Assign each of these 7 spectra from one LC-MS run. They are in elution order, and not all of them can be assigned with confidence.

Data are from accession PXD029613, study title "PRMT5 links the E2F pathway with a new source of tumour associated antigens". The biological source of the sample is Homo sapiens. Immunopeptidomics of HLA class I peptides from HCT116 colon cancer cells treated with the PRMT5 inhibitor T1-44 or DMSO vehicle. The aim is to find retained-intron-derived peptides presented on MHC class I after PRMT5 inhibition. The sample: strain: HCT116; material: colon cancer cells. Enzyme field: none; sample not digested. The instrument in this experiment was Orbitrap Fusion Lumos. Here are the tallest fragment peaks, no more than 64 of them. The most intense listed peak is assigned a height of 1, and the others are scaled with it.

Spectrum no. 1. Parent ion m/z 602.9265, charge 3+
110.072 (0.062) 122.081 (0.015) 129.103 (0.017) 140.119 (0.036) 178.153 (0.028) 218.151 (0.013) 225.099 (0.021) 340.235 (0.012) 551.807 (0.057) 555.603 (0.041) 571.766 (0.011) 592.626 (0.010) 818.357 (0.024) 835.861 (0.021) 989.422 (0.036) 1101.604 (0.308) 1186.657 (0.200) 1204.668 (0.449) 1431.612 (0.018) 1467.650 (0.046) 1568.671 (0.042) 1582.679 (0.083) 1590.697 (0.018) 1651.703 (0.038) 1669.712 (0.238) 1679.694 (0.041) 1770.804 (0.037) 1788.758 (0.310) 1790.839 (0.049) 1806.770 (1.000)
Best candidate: HSDSPRHGDGGRHGDGY
ID confidence: 0.90
Mods: none
Elemental formula: C72H103N29O27
Calculated mass: 1805.7578 Da
Protein match: ATP-dependent RNA helicase DDX42 (DDX42, Q86XP3)
Ions assigned:
110.072 (0.062)[imm H] 122.081 (0.015)[n/a] 129.103 (0.017)[n/a] 140.119 (0.036)[n/a] 178.153 (0.028)[n/a] 218.151 (0.013)[n/a] 225.099 (0.021)[b2+] 340.235 (0.012)[n/a] 551.807 (0.057)[n/a] 555.603 (0.041)[n/a] 571.766 (0.011)[n/a] 592.626 (0.010)[n/a] 818.357 (0.024)[y8+] 835.861 (0.021)[n/a] 989.422 (0.036)[b9+] 1101.604 (0.308)[n/a] 1186.657 (0.200)[n/a] 1204.668 (0.449)[n/a] 1431.612 (0.018)[n/a] 1467.650 (0.046)[y14+] 1568.671 (0.042)[b15+] 1582.679 (0.083)[y15+] 1590.697 (0.018)[n/a] 1651.703 (0.038)[y16-H2O+] 1669.712 (0.238)[y16+] 1679.694 (0.041)[n/a] 1770.804 (0.037)[n/a] 1788.758 (0.310)[n/a] 1790.839 (0.049)[n/a] 1806.770 (1.000)[precursor+]

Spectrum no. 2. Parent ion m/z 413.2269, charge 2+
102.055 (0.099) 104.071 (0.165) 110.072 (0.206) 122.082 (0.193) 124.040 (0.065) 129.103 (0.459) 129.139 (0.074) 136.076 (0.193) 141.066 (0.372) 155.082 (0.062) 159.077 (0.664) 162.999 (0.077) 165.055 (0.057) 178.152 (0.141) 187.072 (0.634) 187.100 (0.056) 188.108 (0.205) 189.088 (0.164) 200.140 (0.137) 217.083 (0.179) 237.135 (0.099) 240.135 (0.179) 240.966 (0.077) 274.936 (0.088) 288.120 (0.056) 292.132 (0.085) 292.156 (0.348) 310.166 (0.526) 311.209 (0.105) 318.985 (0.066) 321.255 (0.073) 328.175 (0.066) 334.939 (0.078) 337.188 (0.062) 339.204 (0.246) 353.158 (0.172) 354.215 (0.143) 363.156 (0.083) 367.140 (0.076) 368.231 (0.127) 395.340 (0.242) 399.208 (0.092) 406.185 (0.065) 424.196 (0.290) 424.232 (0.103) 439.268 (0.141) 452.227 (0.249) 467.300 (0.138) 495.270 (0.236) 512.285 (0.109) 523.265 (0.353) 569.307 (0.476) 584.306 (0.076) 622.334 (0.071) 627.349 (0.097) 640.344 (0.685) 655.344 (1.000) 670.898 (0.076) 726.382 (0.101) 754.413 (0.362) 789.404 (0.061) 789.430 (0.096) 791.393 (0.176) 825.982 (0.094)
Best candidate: no confident match

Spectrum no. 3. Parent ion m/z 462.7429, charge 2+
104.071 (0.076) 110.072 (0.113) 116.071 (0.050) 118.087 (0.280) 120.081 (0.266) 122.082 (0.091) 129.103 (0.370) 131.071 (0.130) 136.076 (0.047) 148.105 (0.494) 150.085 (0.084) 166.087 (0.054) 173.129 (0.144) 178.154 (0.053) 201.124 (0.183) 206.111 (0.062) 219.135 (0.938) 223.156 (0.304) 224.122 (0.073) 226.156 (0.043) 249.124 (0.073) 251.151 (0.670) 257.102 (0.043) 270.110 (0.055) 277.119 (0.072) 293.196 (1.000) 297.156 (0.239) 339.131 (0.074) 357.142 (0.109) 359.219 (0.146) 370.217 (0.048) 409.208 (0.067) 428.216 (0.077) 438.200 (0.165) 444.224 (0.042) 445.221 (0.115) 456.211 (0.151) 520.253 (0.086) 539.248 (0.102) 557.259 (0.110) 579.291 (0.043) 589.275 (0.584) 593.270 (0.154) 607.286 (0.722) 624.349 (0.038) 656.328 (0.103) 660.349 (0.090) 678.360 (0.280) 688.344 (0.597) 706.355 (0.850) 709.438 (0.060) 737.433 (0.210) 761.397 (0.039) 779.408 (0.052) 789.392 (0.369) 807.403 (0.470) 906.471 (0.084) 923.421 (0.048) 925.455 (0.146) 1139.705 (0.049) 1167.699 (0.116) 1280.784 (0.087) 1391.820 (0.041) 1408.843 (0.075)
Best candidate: HLPDGSVTV
ID confidence: 0.90
Mods: none
Elemental formula: C40H65N11O14
Calculated mass: 923.4712 Da
Protein match: Integrator complex subunit 11 (INTS11, Q5TA45)
Ions assigned:
104.071 (0.076)[n/a] 110.072 (0.113)[imm H] 116.071 (0.050)[n/a] 118.087 (0.280)[y1+] 120.081 (0.266)[n/a] 122.082 (0.091)[n/a] 129.103 (0.370)[n/a] 131.071 (0.130)[n/a] 136.076 (0.047)[n/a] 148.105 (0.494)[n/a] 150.085 (0.084)[n/a] 166.087 (0.054)[n/a] 173.129 (0.144)[n/a] 178.154 (0.053)[n/a] 201.124 (0.183)[y2-H2O+] 206.111 (0.062)[n/a] 219.135 (0.938)[y2+] 223.156 (0.304)[a2+] 224.122 (0.073)[n/a] 226.156 (0.043)[n/a] 249.124 (0.073)[n/a] 251.151 (0.670)[b2+] 257.102 (0.043)[n/a] 270.110 (0.055)[internal PDG] 277.119 (0.072)[n/a] 293.196 (1.000)[n/a] 297.156 (0.239)[n/a] 339.131 (0.074)[n/a] 357.142 (0.109)[internal PDGS] 359.219 (0.146)[n/a] 370.217 (0.048)[n/a] 409.208 (0.067)[n/a] 428.216 (0.077)[n/a] 438.200 (0.165)[n/a] 444.224 (0.042)[n/a] 445.221 (0.115)[b4-H2O+] 456.211 (0.151)[internal PDGSV] 520.253 (0.086)[b5+] 539.248 (0.102)[n/a] 557.259 (0.110)[internal PDGSVT] 579.291 (0.043)[a6+] 589.275 (0.584)[b6-H2O+] 593.270 (0.154)[n/a] 607.286 (0.722)[b6+] 624.349 (0.038)[n/a] 656.328 (0.103)[y7-H2O+] 660.349 (0.090)[n/a] 678.360 (0.280)[a7+] 688.344 (0.597)[b7-H2O+] 706.355 (0.850)[b7+] 709.438 (0.060)[n/a] 737.433 (0.210)[n/a] 761.397 (0.039)[n/a] 779.408 (0.052)[a8+] 789.392 (0.369)[b8-H2O+] 807.403 (0.470)[b8+] 906.471 (0.084)[n/a] 923.421 (0.048)[n/a] 925.455 (0.146)[n/a] 1139.705 (0.049)[n/a] 1167.699 (0.116)[n/a] 1280.784 (0.087)[n/a] 1391.820 (0.041)[n/a] 1408.843 (0.075)[n/a]

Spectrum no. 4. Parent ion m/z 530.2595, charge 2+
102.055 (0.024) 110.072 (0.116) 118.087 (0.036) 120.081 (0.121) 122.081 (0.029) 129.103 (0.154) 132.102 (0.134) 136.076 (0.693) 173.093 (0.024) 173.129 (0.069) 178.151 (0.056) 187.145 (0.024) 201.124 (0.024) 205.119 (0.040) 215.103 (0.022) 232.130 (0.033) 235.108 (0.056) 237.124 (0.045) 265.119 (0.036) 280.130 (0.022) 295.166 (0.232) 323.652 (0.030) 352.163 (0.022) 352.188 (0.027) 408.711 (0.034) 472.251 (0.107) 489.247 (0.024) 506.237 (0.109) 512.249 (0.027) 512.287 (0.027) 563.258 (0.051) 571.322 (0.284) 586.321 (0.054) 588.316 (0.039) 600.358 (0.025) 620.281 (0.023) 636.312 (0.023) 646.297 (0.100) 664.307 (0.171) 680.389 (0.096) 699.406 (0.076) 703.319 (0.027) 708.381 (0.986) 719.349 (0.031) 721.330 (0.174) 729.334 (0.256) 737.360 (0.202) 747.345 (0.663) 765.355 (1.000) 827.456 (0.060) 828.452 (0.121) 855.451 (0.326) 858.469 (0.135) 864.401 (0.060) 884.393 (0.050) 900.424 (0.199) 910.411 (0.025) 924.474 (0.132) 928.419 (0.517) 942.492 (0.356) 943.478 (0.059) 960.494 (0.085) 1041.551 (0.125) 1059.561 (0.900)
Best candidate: RAYDGTTYL
ID confidence: 0.95
Mods: none
Elemental formula: C47H70N12O16
Calculated mass: 1058.5033 Da
Protein match: Ubiquitin carboxyl-terminal hydrolase 39 (USP39, Q53GS9)
Ions assigned:
102.055 (0.024)[n/a] 110.072 (0.116)[n/a] 118.087 (0.036)[n/a] 120.081 (0.121)[n/a] 122.081 (0.029)[n/a] 129.103 (0.154)[n/a] 132.102 (0.134)[y1+] 136.076 (0.693)[imm Y] 173.093 (0.024)[n/a] 173.129 (0.069)[n/a] 178.151 (0.056)[n/a] 187.145 (0.024)[n/a] 201.124 (0.024)[n/a] 205.119 (0.040)[n/a] 215.103 (0.022)[n/a] 232.130 (0.033)[n/a] 235.108 (0.056)[n/a] 237.124 (0.045)[n/a] 265.119 (0.036)[n/a] 280.130 (0.022)[n/a] 295.166 (0.232)[y2+] 323.652 (0.030)[b6-H2O++] 352.163 (0.022)[n/a] 352.188 (0.027)[n/a] 408.711 (0.034)[n/a] 472.251 (0.107)[n/a] 489.247 (0.024)[n/a] 506.237 (0.109)[b4+] 512.249 (0.027)[n/a] 512.287 (0.027)[n/a] 563.258 (0.051)[b5+] 571.322 (0.284)[n/a] 586.321 (0.054)[n/a] 588.316 (0.039)[n/a] 600.358 (0.025)[n/a] 620.281 (0.023)[n/a] 636.312 (0.023)[a6+] 646.297 (0.100)[b6-H2O+] 664.307 (0.171)[b6+] 680.389 (0.096)[n/a] 699.406 (0.076)[n/a] 703.319 (0.027)[n/a] 708.381 (0.986)[n/a] 719.349 (0.031)[n/a] 721.330 (0.174)[n/a] 729.334 (0.256)[n/a] 737.360 (0.202)[a7+] 747.345 (0.663)[b7-H2O+] 765.355 (1.000)[b7+] 827.456 (0.060)[n/a] 828.452 (0.121)[n/a] 855.451 (0.326)[n/a] 858.469 (0.135)[n/a] 864.401 (0.060)[n/a] 884.393 (0.050)[n/a] 900.424 (0.199)[a8+] 910.411 (0.025)[b8-H2O+] 924.474 (0.132)[n/a] 928.419 (0.517)[b8+] 942.492 (0.356)[n/a] 943.478 (0.059)[n/a] 960.494 (0.085)[n/a] 1041.551 (0.125)[n/a] 1059.561 (0.900)[n/a]

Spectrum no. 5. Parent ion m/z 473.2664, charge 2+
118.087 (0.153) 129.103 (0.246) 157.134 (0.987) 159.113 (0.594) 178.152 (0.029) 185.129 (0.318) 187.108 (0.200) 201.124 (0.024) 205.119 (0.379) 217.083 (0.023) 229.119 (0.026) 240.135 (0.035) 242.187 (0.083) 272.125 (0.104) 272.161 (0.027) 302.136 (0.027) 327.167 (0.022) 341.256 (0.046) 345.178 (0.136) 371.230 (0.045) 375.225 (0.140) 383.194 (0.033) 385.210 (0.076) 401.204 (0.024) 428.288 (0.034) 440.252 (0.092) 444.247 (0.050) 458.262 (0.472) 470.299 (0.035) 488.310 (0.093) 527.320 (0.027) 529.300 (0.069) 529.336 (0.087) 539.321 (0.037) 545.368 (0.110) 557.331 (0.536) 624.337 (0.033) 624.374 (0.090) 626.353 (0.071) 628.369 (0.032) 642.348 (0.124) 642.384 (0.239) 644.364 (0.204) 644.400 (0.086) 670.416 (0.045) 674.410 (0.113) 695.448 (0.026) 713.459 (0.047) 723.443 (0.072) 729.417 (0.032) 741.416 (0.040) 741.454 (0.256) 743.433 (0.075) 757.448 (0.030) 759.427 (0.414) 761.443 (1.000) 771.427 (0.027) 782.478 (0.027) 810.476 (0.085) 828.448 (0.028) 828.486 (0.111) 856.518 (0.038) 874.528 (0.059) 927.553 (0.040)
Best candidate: SVDGVIKEV
ID confidence: 0.60
Other candidates: PSSEKLVSV (0.25); another sequence or form (0.15)
Different peptides fit this precursor.
Ions assigned for the leading candidate:
118.087 (0.153)[y1+] 129.103 (0.246)[n/a] 157.134 (0.987)[n/a] 159.113 (0.594)[a2+] 178.152 (0.029)[n/a] 185.129 (0.318)[n/a] 187.108 (0.200)[b2+] 201.124 (0.024)[n/a] 205.119 (0.379)[n/a] 217.083 (0.023)[n/a] 229.119 (0.026)[y2-H2O+] 240.135 (0.035)[n/a] 242.187 (0.083)[n/a] 272.125 (0.104)[internal VDG] 272.161 (0.027)[n/a] 302.136 (0.027)[b3+] 327.167 (0.022)[n/a] 341.256 (0.046)[internal VIK] 345.178 (0.136)[n/a] 371.230 (0.045)[internal IKE] 375.225 (0.140)[y3+] 383.194 (0.033)[n/a] 385.210 (0.076)[internal DGVI] 401.204 (0.024)[n/a] 428.288 (0.034)[n/a] 440.252 (0.092)[n/a] 444.247 (0.050)[n/a] 458.262 (0.472)[n/a] 470.299 (0.035)[y4-H2O+] 488.310 (0.093)[y4+] 527.320 (0.027)[n/a] 529.300 (0.069)[n/a] 529.336 (0.087)[n/a] 539.321 (0.037)[n/a] 545.368 (0.110)[n/a] 557.331 (0.536)[n/a] 624.337 (0.033)[n/a] 624.374 (0.090)[n/a] 626.353 (0.071)[n/a] 628.369 (0.032)[n/a] 642.348 (0.124)[n/a] 642.384 (0.239)[n/a] 644.364 (0.204)[n/a] 644.400 (0.086)[y6+] 670.416 (0.045)[n/a] 674.410 (0.113)[n/a] 695.448 (0.026)[n/a] 713.459 (0.047)[n/a] 723.443 (0.072)[n/a] 729.417 (0.032)[n/a] 741.416 (0.040)[y7-H2O+] 741.454 (0.256)[n/a] 743.433 (0.075)[n/a] 757.448 (0.030)[n/a] 759.427 (0.414)[y7+] 761.443 (1.000)[n/a] 771.427 (0.027)[n/a] 782.478 (0.027)[n/a] 810.476 (0.085)[n/a] 828.448 (0.028)[b8+] 828.486 (0.111)[n/a] 856.518 (0.038)[n/a] 874.528 (0.059)[n/a] 927.553 (0.040)[n/a]

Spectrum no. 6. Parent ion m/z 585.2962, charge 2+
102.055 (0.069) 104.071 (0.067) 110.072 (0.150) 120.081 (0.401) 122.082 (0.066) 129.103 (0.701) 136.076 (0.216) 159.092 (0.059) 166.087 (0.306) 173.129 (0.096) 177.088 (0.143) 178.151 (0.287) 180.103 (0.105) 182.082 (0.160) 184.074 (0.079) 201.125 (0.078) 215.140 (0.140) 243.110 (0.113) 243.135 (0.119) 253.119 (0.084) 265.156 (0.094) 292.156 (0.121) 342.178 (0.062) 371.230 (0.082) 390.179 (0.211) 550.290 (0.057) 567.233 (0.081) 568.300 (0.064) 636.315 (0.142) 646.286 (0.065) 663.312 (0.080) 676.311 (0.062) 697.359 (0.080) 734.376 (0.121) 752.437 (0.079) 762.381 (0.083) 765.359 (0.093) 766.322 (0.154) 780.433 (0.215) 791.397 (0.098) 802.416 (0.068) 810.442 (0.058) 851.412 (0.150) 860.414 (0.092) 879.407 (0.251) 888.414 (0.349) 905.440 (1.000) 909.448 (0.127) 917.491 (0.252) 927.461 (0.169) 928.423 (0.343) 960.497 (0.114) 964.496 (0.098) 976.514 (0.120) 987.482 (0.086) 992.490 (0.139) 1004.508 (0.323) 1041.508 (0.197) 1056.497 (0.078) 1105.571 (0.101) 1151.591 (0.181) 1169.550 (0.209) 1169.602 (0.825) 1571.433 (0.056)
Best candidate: LEKSFEGNVF
ID confidence: 0.98
Mods: none
Elemental formula: C54H80N12O17
Calculated mass: 1168.5764 Da
Protein match: Cell cycle control protein 50A (TMEM30A, Q9NV96)
Ions assigned:
102.055 (0.069)[imm E] 104.071 (0.067)[n/a] 110.072 (0.150)[n/a] 120.081 (0.401)[imm F] 122.082 (0.066)[n/a] 129.103 (0.701)[n/a] 136.076 (0.216)[n/a] 159.092 (0.059)[n/a] 166.087 (0.306)[y1+] 173.129 (0.096)[n/a] 177.088 (0.143)[n/a] 178.151 (0.287)[n/a] 180.103 (0.105)[n/a] 182.082 (0.160)[n/a] 184.074 (0.079)[n/a] 201.125 (0.078)[n/a] 215.140 (0.140)[a2+] 243.110 (0.113)[n/a] 243.135 (0.119)[b2+] 253.119 (0.084)[n/a] 265.156 (0.094)[y2+] 292.156 (0.121)[n/a] 342.178 (0.062)[n/a] 371.230 (0.082)[b3+] 390.179 (0.211)[n/a] 550.290 (0.057)[n/a] 567.233 (0.081)[n/a] 568.300 (0.064)[n/a] 636.315 (0.142)[n/a] 646.286 (0.065)[n/a] 663.312 (0.080)[n/a] 676.311 (0.062)[n/a] 697.359 (0.080)[n/a] 734.376 (0.121)[b6+] 752.437 (0.079)[n/a] 762.381 (0.083)[n/a] 765.359 (0.093)[n/a] 766.322 (0.154)[n/a] 780.433 (0.215)[n/a] 791.397 (0.098)[b7+] 802.416 (0.068)[n/a] 810.442 (0.058)[n/a] 851.412 (0.150)[n/a] 860.414 (0.092)[n/a] 879.407 (0.251)[n/a] 888.414 (0.349)[b8-NH3+] 905.440 (1.000)[b8+] 909.448 (0.127)[y8-H2O+] 917.491 (0.252)[n/a] 927.461 (0.169)[y8+] 928.423 (0.343)[n/a] 960.497 (0.114)[n/a] 964.496 (0.098)[n/a] 976.514 (0.120)[a9+] 987.482 (0.086)[b9-NH3+] 992.490 (0.139)[n/a] 1004.508 (0.323)[b9+] 1041.508 (0.197)[n/a] 1056.497 (0.078)[y9+] 1105.571 (0.101)[n/a] 1151.591 (0.181)[n/a] 1169.550 (0.209)[n/a] 1169.602 (0.825)[n/a] 1571.433 (0.056)[n/a]
Likely interfering peptide: KLYEFVHSF, charge 2, m/z 585.30; its peaks: y2+ 253.119, y3+ 390.179, y5+ 636.315, y6+ 765.359, b6+ 780.433, b7+ 917.491, y7+ 928.423, y8+ 1041.508

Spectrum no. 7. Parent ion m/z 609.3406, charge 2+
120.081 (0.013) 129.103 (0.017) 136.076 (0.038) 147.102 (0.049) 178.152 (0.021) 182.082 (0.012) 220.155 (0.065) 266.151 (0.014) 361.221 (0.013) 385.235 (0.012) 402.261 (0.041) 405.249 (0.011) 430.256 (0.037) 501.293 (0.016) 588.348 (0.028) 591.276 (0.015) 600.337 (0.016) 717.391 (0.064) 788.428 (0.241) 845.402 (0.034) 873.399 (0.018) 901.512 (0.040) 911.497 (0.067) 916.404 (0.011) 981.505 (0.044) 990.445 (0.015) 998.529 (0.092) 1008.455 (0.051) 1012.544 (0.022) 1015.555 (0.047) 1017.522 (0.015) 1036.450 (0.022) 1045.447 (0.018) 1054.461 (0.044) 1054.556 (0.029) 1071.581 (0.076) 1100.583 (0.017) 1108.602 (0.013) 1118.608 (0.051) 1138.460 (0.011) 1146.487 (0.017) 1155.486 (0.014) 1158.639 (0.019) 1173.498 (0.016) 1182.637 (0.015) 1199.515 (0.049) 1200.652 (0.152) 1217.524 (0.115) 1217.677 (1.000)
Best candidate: no reliable match